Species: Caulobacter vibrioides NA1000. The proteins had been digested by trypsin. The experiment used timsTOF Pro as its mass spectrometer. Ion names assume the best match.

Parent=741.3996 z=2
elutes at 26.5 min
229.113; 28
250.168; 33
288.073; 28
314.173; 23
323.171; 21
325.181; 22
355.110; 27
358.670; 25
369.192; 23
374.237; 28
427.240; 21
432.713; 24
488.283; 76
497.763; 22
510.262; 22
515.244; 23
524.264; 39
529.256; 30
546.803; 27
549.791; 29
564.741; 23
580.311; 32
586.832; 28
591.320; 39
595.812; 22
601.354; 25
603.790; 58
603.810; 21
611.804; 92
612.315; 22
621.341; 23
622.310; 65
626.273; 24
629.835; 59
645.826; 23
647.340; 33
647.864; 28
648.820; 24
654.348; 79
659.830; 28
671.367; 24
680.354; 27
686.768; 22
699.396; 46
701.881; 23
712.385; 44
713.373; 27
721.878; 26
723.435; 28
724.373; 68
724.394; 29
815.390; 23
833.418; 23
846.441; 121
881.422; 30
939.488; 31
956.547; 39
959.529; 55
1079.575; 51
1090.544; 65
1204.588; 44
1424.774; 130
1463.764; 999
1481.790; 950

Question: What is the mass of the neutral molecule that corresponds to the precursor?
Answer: 1480.785 Da, where the mass equals 2 times (m/z − 1.00728).

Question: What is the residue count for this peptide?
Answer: 12 amino acid residues.

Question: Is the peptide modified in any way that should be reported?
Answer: No, nothing to report.

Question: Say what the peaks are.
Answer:
374.237  y_3
432.713  b_7-17^2
488.283  y_4
497.763  b_8^2
601.354  y_5
611.804  b_10^2
659.830  b_11-17^2
846.441  y_7
881.422  b_7
959.529  y_8
1079.575  y_9-17
1090.544  b_9-18
1204.588  b_10-18
1481.790  precursor

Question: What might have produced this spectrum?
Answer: QKEHLNMLNNLK
Reliability: near certain

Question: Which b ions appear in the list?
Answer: b7, b8 and b10.

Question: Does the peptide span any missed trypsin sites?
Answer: 1, located after K2.

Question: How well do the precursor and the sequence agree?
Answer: +1.8 ppm, based on a calculated m/z of 741.3983.

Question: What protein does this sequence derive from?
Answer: Sec translocon accessory complex subunit YajC (CCNA_02071, A0A0H3CB17), residues 35 to 46.